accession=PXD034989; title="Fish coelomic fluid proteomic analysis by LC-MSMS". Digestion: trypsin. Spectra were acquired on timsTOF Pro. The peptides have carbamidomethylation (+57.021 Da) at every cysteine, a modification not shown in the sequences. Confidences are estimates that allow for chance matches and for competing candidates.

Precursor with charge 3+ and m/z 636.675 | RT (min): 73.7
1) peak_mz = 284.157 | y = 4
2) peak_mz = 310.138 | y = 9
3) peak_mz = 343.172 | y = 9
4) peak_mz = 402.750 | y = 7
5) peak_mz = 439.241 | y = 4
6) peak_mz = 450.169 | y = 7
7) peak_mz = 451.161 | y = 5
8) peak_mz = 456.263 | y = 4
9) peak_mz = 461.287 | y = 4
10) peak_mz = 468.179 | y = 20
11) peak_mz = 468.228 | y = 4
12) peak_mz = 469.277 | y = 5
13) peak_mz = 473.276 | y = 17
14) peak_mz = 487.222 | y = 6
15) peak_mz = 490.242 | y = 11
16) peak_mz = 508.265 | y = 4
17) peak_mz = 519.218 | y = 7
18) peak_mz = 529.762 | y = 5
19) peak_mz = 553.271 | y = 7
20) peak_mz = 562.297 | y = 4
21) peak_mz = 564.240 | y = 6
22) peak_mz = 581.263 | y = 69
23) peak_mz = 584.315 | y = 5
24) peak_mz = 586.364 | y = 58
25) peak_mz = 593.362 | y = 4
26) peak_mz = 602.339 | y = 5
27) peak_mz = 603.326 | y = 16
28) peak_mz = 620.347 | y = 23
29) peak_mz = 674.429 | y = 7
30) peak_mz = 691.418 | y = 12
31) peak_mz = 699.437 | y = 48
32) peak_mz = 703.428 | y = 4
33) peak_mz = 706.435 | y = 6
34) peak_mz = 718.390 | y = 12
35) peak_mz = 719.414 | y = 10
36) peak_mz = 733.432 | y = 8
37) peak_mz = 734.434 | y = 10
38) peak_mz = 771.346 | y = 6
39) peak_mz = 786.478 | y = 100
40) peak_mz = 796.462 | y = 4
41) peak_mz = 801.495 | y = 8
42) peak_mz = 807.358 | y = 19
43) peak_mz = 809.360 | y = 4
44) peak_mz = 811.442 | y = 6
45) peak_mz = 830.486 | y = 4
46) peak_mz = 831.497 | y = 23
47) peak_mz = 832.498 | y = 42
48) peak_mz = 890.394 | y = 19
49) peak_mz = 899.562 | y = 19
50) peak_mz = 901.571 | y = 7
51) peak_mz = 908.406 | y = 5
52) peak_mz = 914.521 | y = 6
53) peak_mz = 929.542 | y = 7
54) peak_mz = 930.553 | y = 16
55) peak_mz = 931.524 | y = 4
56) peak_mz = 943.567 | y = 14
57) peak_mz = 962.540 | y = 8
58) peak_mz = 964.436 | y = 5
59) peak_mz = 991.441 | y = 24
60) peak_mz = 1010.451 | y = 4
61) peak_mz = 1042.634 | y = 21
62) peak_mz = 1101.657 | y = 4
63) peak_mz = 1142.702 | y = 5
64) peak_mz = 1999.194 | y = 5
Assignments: y4 473.276; y5 +I 586.364; y7 +SI 786.478; y8 +L 899.562; y10 +TT 1101.657; b4 468.179; b5 +L 581.263; b7 +PE 807.358; b8 +T 908.406; y3-NH3 343.172; b4-H2O 450.169; b5-NH3 564.240; b8-H2O 890.394; b9-H2O 991.441; a5 553.271
ID: NHSELPETTLSIIINAR (very strong)
Modifications: none; Chemical formula: C82H138N24O28; Explained intensity: 46%; Protein: Transglutaminase-like domain-containing protein (LOC116057795, A0A8C9YM72); Position in protein: 449-465; Neutral mass: 1907.003 Da; Residues whose order the peaks leave open: N1-E4, P6-E7, S11-I12, I14-R17